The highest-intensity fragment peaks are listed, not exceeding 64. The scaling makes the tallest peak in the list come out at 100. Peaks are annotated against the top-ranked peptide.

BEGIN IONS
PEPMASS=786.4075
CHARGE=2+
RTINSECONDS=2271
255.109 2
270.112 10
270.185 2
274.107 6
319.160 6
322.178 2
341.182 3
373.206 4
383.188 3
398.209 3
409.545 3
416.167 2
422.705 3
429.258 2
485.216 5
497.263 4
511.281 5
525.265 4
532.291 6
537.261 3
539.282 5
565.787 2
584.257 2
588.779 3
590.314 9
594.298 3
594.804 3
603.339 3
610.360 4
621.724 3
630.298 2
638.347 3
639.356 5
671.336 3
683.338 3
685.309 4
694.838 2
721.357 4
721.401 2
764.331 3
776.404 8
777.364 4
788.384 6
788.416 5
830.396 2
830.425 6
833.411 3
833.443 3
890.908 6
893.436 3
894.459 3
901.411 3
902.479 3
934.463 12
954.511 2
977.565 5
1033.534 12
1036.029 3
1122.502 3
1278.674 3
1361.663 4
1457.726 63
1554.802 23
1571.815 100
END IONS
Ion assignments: {"y3": 319.160, "y6": 590.314, "y7": 776.404, "y8": 833.411, "y9": 934.463, "y10": 1033.534, "y14": 1361.663, "b4": 383.188, "b6": 539.282, "b7": 638.347, "y15-NH3 2+": 721.357, "b8-H2O": 721.401}
Match: IPGDGVVTGWGTIN(+0.98)GK
Match probability: 50%
Other contenders: none

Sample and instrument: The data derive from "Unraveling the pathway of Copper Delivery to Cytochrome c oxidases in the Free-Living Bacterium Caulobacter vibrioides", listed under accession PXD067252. Taxon: Caulobacter vibrioides NA1000. Experimental condition: strain: NA1000; material: whole cells. Proteins were digested with trypsin. Spectrometer: timsTOF Pro.